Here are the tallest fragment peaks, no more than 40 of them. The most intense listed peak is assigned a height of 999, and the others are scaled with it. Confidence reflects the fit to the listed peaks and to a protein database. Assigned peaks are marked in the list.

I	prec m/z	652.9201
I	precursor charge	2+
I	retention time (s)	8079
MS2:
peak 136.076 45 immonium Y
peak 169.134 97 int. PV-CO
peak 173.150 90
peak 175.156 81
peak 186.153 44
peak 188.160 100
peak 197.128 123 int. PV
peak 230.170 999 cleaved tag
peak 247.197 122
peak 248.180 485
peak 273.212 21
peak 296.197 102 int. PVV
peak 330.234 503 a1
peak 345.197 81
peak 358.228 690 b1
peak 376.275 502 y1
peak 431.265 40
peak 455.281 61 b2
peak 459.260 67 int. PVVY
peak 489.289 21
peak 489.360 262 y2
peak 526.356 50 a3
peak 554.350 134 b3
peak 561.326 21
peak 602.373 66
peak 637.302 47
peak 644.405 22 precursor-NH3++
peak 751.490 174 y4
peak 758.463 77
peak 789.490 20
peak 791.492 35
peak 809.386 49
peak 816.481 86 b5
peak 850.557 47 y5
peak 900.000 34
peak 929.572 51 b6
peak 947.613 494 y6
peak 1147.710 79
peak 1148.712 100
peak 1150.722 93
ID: [TMT6plex]-QPVVYLK[TMT6plex] (prob. 95%)
Modifications: a TMT 6/10/11-plex tag on the N-terminus and a TMT 6/10/11-plex tag on K7
Formula: C57[13C]8H107N11[15N]2O14
Calculated monoisotopic mass: 1303.8270 Da
Explained intensity: 73%
Taxon: Homo sapiens
Observed mass: 1303.826 Da
Stretches of unproven order: V4-Y5

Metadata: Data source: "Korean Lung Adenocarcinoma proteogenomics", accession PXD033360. Sample: Homo sapiens. Sample details: material: lung tissue; clinical group: never-smoker lung adenocarcinoma without EGFR or ALK alteration; extract: tryptic peptides, high-pH reversed-phase fraction, global proteome; fraction: 19. The protein sample was treated with trypsin for digestion. Acquisition: HCD on Q Exactive.